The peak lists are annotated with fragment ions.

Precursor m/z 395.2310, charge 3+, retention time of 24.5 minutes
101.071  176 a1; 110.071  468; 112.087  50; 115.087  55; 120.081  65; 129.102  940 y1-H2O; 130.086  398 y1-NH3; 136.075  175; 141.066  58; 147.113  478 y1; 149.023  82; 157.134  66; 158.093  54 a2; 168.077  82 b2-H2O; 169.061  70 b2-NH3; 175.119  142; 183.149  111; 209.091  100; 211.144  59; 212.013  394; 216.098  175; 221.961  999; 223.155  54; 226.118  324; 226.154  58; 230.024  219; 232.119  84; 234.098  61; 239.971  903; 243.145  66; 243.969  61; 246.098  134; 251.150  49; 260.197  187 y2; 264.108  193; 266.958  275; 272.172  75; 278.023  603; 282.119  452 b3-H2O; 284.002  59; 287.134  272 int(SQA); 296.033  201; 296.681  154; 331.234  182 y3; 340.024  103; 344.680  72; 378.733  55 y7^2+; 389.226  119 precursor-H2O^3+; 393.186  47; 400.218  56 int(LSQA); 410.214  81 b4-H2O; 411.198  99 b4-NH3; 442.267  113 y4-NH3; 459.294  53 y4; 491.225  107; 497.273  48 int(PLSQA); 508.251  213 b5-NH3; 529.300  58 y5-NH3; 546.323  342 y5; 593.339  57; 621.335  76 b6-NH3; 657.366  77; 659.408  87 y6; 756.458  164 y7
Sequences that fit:
#1 QGNKPLSQALK, 0.99
Mods: none
Elemental formula: C51H90N16O16
Calculated monoisotopic mass: 1182.6721 Da
Precursor mass error: -0.8 ppm
Bond coverage: 7 of 10
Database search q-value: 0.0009

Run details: Digestion: trypsin. The measurements used Q Exactive HF as the mass spectrometer and HCD for fragmentation.